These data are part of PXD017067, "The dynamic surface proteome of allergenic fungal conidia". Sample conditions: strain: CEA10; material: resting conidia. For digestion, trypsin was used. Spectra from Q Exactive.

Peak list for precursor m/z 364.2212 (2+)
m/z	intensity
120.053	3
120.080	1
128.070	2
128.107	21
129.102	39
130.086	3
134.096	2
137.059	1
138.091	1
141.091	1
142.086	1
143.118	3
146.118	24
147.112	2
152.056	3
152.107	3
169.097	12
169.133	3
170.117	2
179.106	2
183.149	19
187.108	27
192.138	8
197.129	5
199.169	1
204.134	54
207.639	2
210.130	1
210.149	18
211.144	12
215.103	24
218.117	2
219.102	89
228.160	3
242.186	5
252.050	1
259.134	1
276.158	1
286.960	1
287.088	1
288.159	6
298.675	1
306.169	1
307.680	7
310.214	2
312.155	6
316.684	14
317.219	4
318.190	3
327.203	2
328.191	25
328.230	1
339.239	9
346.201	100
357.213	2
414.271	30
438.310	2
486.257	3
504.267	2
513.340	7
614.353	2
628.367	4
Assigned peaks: 129.102 (y1-H2O) | 130.086 (y1-NH3) | 147.112 (y1) | 187.108 (a2) | 204.134 (y2) | 215.103 (b2) | 310.214 (int(IPV)) | 328.191 (b3) | 513.340 (y5) | 628.367 (y6)
Top candidate: VDIPVGK (prob. 0.95)
Molecular formula: C33H58N8O10
Theoretical neutral mass: 726.4276 Da
Explained intensity: 29%
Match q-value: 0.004
Order taken from the database: P4-V5